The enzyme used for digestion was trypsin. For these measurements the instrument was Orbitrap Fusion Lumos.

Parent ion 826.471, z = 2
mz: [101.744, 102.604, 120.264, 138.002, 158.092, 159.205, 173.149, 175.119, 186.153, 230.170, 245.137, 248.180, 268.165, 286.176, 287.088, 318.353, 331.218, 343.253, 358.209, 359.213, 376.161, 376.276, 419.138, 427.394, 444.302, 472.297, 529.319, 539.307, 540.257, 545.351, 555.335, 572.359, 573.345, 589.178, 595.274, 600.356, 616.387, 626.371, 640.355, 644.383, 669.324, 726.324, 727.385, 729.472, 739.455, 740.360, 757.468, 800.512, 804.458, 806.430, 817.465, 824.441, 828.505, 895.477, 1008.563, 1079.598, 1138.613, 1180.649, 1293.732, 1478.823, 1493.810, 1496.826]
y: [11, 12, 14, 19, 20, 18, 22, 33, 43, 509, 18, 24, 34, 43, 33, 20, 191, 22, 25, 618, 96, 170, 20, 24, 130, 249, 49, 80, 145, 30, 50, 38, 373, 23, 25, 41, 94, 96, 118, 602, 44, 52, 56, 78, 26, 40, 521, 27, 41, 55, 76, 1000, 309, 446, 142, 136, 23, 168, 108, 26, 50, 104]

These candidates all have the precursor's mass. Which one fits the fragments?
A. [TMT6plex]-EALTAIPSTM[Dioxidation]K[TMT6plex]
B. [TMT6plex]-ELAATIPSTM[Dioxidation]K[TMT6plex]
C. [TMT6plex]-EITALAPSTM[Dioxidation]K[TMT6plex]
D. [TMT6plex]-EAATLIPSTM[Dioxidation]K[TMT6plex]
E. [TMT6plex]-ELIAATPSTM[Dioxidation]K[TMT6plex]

[TMT6plex]-EITALAPSTM[Dioxidation]K[TMT6plex], choice C. Matched b and y ions by option: 10 for A, 10 for B, 16 for C, 8 for D and 10 for E.

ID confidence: fairly high, 90%
Assignments: 376.28 is y1, 539.31 is y2, 640.36 is y3, 727.39 is y4, 824.44 is y5, 895.48 is y6, 1008.56 is y7, 1079.60 is y8, 1180.65 is y9, 1293.73 is y10, 359.21 is b1, 472.30 is b2, 573.35 is b3, 644.38 is b4, 757.47 is b5, 828.51 is b6, 806.43 is y5-H2O, 555.34 is b3-H2O, 626.37 is b4-H2O, 739.46 is b5-H2O, 331.22 is a1, 444.30 is a2, 545.35 is a3, 616.39 is a4, 729.47 is a5, 800.51 is a6, 817.47 is prec-H2O++, 268.17 is internal ITA-H2O, 286.18 is internal ITA, 230.17 is whole tag